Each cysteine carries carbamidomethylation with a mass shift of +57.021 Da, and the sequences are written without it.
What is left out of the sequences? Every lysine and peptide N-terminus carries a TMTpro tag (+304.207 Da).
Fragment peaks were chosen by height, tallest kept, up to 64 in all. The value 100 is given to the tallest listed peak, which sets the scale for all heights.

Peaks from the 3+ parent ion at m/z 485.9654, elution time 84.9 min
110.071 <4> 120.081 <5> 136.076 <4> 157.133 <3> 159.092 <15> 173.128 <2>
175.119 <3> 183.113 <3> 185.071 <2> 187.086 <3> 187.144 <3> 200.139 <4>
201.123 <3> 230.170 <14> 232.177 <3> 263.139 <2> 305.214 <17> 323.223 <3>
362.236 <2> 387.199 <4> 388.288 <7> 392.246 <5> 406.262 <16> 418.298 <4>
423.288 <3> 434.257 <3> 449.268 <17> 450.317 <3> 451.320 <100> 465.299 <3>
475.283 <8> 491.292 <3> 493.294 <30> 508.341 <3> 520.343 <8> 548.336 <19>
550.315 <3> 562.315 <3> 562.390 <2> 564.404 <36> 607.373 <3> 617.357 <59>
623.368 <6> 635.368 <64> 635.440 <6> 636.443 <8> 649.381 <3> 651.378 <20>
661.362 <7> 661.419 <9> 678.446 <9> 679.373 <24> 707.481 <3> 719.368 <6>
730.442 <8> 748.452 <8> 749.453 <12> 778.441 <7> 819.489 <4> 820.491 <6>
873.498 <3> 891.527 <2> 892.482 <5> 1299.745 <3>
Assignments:
451.320 y1
564.404 y2
493.294 b2
679.373 b3
651.378 a3
305.214 cleaved tag
406.262 b1
159.092 Imm-W
678.446 y3
661.419 y3-NH3
475.283 b2-H2O
661.362 b3-H2O
778.441 b4
892.482 b5
465.299 a2
Putative peptide: TSWVNLK
Assignment confidence: very strong
Could also be: -
PTMs: only the fixed ones
Chemical formula: C55[13C]14H112N12[15N]4O17
Calculated mass: 1454.8742 Da
Error: +0.1 ppm
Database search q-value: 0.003
From protein: Utrophin (Utrn, E9Q6R7)
Protein's organism: Mus musculus
Observed mass: 1454.874 Da
Order taken from the database: none

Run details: The material is from Mus musculus. The digesting enzyme was trypsin. Note that the instrument was Orbitrap Fusion Lumos.